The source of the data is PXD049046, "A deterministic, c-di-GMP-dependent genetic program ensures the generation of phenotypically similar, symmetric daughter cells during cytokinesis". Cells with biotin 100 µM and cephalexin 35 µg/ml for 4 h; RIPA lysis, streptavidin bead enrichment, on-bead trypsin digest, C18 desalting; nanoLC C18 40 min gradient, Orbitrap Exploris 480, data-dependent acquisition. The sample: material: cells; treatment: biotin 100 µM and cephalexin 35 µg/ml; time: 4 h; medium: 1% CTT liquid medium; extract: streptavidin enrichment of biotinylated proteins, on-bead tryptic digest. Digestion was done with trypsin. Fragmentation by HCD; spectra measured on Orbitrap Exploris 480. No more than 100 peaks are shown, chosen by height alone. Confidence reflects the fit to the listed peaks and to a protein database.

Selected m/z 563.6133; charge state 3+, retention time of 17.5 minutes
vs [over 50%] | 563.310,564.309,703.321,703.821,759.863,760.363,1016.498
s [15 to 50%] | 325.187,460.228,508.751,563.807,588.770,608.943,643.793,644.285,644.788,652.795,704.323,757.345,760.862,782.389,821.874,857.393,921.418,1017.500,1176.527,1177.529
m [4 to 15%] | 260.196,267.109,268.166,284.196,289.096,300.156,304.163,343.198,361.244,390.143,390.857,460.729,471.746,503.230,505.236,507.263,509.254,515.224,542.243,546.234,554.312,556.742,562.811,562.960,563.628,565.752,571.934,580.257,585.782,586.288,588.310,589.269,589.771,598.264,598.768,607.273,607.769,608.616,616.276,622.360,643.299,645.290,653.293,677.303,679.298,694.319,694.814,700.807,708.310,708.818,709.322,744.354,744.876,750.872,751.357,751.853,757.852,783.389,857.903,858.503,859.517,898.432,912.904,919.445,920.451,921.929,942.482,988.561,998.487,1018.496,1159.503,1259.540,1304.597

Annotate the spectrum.
* 260.196 = y2 +IK
* 361.244 = y3 +T
* 622.360 = y5 +FN
* 782.389 = y6 +C(+57.02)
* 919.445 = y7 +H
* 460.228 = y7^2+
* 1016.498 = y8 +P
* 508.751 = y8^2+
* 1176.527 = y9 +C(+57.02)
* 588.770 = y9^2+
* 1304.597 = y10 +Q
* 652.795 = y10^2+
* 703.321 = y11^2+ +T
* 759.863 = y12^2+ +I
* 284.196 = b3 +AVI
* 607.769 = b10^2+
* 998.487 = y8-H2O
* 1159.503 = y9-NH3
* 580.257 = y9-NH3^2+
* 643.793 = y10-H2O^2+
* 644.285 = y10-NH3^2+
* 694.319 = y11-H2O^2+
* 694.814 = y11-NH3^2+
* 750.872 = y12-H2O^2+
* 751.357 = y12-NH3^2+
* 289.096 = QC(+57.02) internal
* 325.187 = ITQ-H2O internal
* 343.198 = ITQ internal
* 390.143 = TQC(+57.02) internal
* 503.230 = ITQC(+57.02) internal
* 460.729 = y7^2+ isotope
* 509.254 = y8^2+ isotope
* 589.269 = y9^2+ isotope
* 589.771 = y9^2+ 2nd isotope
* 644.788 = y10-NH3^2+ isotope
* 645.290 = y10-NH3^2+ 2nd isotope
* 653.293 = y10^2+ isotope
* 703.821 = y11^2+ isotope
* 704.323 = y11^2+ 2nd isotope
* 751.853 = y12-NH3^2+ isotope
* 760.363 = y12^2+ isotope
* 760.862 = y12^2+ 2nd isotope
* 783.389 = y6 isotope
* 920.451 = y7 isotope
* 1017.500 = y8 isotope
* 1018.496 = y8 2nd isotope
* 1177.529 = y9 isotope

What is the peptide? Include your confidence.
AVITQC(+57.02)PHC(+57.02)FNTIK 0.99

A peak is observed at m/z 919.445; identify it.
The peak at m/z 919.445 comes from y7, that is, the last 7 residues (HCFNTIK), charge 1+.

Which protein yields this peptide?
(Fe-S)-binding protein (BHS09_01395, A0AAE6KQ93), residues 520 to 533 (other genes whose proteins hold it: 1).

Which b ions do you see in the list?
b3 and b10.

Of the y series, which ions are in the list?
y2, y3, y5, y6, y7, y8, y9, y10, y11 and y12.